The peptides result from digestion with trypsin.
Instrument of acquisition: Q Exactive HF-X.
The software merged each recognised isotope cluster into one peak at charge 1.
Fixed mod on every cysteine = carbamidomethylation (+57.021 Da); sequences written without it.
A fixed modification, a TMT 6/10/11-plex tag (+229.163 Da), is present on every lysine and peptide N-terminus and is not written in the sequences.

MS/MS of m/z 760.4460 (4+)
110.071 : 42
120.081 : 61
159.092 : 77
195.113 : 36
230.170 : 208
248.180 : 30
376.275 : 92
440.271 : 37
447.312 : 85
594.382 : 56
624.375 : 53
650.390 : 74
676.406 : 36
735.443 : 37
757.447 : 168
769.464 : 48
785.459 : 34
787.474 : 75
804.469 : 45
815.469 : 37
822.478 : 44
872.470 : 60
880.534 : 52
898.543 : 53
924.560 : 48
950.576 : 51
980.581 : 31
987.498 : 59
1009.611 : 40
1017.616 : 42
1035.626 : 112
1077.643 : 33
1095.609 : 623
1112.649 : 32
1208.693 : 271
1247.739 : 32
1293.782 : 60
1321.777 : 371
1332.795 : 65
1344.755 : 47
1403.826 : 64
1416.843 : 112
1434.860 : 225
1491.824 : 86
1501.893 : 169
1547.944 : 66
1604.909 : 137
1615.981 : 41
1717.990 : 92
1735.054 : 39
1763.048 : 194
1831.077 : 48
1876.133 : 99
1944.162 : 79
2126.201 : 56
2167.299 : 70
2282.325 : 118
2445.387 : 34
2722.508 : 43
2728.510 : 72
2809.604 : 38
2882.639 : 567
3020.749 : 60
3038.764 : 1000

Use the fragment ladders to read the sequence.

The precursor appears at m/z 760.4460 with charge 4+; its neutral mass is 3037.755 Da.

y-ion series, C-terminus onward, starting at 19.018 (water plus a proton):
y1 376.275: +357.257 = K(+229.16)
y2 447.312: +71.037 = A
y3 594.382: +147.070 = F
y4 757.447: +163.065 = Y
y5 872.470: +115.023 = D
y6 987.498: +115.028 = D
y7 1344.755: +357.257 = K(+229.16)
y8 1491.824: +147.069 = F
y9 1604.909: +113.085 = L/I
y10 1717.990: +113.081 = L/I
y11 1831.077: +113.087 = L/I
y12 1944.162: +113.085 = L/I
From the final y ion to the full peptide (MH+): 1094.60 = unidentified residues

b series (read from the N-terminus; start 1.007, a proton):
b(n) 980.581: +979.574 = unidentified residues
b(n) 1095.609: +115.028 = D
b(n) 1208.693: +113.084 = L/I
b(n) 1321.777: +113.084 = L/I
b(n) 1434.860: +113.083 = L/I
b(n) 1547.944: +113.084 = L/I
b(n) 2167.299: +619.355 = unidentified residues
b(n) 2282.325: +115.026 = D
b(n) 2445.387: +163.062 = Y
MH+ less water exceeds the last b ion by 575.36, corresponding to unidentified residues

Reading, N- to C-terminus: <gap 979.574>DLLLLFKDDYFAK (unresolved stretches are given as masses). Read L as L or I.

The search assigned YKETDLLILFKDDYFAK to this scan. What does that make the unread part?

The gap of 979.574 is [TMT6plex]-YK[TMT6plex]ET, calculated 979.574.
Calculated mass 3037.755 Da; observed 3037.755 Da.

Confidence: 0.99
Marked peaks:
ion	m/z
imm. F	120.081
tag ion	230.170
y_1	376.275
b_3(2+)	440.271
y_2	447.312
y_3	594.382
y_4	757.447
y_5	872.470
b_4	980.581
y_6	987.498
b_5	1095.609
b_6	1208.693
a_7	1293.782
b_7	1321.777
y_7	1344.755
b_8-H2O	1416.843
b_8	1434.860
y_8	1491.824
b_9	1547.944
y_9	1604.909
y_10	1717.990
y_11	1831.077
y_12	1944.162
b_12	2167.299
b_13	2282.325
b_14	2445.387
parent	3038.764